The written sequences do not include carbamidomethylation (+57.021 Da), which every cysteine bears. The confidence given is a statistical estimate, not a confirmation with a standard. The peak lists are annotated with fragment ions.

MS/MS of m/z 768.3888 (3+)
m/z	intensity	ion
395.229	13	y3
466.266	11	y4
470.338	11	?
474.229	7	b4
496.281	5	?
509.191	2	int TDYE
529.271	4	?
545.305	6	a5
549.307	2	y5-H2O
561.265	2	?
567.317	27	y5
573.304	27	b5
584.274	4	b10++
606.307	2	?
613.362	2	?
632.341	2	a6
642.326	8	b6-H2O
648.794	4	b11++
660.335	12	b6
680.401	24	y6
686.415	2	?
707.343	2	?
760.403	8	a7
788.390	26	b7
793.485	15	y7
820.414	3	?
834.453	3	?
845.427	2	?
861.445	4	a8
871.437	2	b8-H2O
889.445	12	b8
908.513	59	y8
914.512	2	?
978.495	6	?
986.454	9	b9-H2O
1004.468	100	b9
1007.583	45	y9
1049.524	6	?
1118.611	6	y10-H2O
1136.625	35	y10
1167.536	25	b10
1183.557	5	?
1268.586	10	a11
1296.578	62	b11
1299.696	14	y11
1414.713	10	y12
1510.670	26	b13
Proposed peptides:
* SRETVSQTDYEVDLITAFTK, 0.99
Modifications: none; Error: +5.1 ppm; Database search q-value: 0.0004; Neutral mass: 2302.145 Da

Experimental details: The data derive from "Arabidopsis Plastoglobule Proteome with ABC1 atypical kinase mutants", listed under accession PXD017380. Taxonomy: Arabidopsis thaliana. Sample details: strain: Col-0; time: 2.5 weeks growth; medium: soil, 16 hour photoperiod. Digestion enzyme: trypsin. The measurements were made on Q Exactive.